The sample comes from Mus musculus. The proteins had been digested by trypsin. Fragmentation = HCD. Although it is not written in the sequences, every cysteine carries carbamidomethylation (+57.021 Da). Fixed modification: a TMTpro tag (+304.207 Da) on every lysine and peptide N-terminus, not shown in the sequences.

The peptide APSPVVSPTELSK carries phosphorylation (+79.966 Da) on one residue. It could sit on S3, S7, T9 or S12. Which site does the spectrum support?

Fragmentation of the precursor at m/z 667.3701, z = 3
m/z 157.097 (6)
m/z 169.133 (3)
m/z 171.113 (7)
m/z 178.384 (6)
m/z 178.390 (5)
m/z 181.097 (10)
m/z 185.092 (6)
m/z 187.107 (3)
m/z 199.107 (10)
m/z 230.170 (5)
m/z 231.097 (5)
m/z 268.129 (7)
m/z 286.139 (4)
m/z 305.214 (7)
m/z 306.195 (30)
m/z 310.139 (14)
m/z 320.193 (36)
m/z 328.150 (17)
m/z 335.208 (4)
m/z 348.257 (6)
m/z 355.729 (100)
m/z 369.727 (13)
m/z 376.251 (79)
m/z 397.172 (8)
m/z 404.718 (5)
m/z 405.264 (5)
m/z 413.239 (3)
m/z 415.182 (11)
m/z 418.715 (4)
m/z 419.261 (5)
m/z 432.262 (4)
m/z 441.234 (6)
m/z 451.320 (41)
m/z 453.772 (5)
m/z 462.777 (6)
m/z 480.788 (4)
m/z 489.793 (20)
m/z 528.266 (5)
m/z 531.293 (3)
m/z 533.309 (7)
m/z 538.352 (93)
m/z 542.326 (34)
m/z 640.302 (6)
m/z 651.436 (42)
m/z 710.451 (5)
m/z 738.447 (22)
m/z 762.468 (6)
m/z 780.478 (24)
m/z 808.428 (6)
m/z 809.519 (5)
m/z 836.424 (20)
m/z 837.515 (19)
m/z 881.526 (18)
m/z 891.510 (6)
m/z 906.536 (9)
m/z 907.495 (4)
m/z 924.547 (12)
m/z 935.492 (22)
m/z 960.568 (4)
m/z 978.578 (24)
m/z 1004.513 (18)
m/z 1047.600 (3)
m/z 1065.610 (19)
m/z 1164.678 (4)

S3 is the site: APS[Phospho]PVVSPTELSK. What is seen for b5+ at 836.424, b6+ at 935.492 and y7+ at 1065.610 fits S3 and does not fit S7. b5+ at 836.424, b6+ at 935.492 and y6+ at 978.578: consistent with S3, not with T9. A modification at S3 accounts for y2+ at 538.352, y3+ at 651.436 and y4+ at 780.478, whereas one at S12 does not.

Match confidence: 99%
Labelled peaks:
| m/z | ion |
|---|---|
| 538.352 | y2+ |
| 376.251 | b1+ |
| 651.436 | y3+ |
| 451.320 | y1+ |
| 542.326 | b3-H3PO4+ |
| 780.478 | y4+ |
| 978.578 | y6+ |
| 738.447 | b5-H3PO4+ |
| 935.492 | b6+ |
| 836.424 | b5+ |
| 489.793 | y6++ |
| 837.515 | b6-H3PO4+ |
| 1065.610 | y7+ |
| 1004.513 | b7-H2O+ |
| 881.526 | y5+ |
| 328.150 | int. PTE |
| 310.139 | int. PTE-H2O |
| 924.547 | b7-H3PO4+ |
| 415.182 | int. SPTE |
| 181.097 | int. PT-H2O |
| 199.107 | int. PT |
| 305.214 | intact tag |
| 268.129 | int. SPT-H2O |
| 171.113 | int. PT-CO |
| 533.309 | y7++ |
| 640.302 | b3+ |
| 762.468 | y4-H2O+ |
| 808.428 | a5+ |
| 348.257 | a1+ |
| 185.092 | int. SP |
| 157.097 | int. SP-CO |
| 441.234 | int. PTEL |
| 231.097 | int. TE |
| 528.266 | int. PTELS |
| 480.788 | y6-H2O++ |
| 286.139 | int. SPT |
| 1164.678 | y8+ |
| 960.568 | y6-H2O+ |
| 432.262 | y5-H2O++ |
| 907.495 | a6+ |
| 187.107 | int. VS |
| 1047.600 | y7-H2O+ |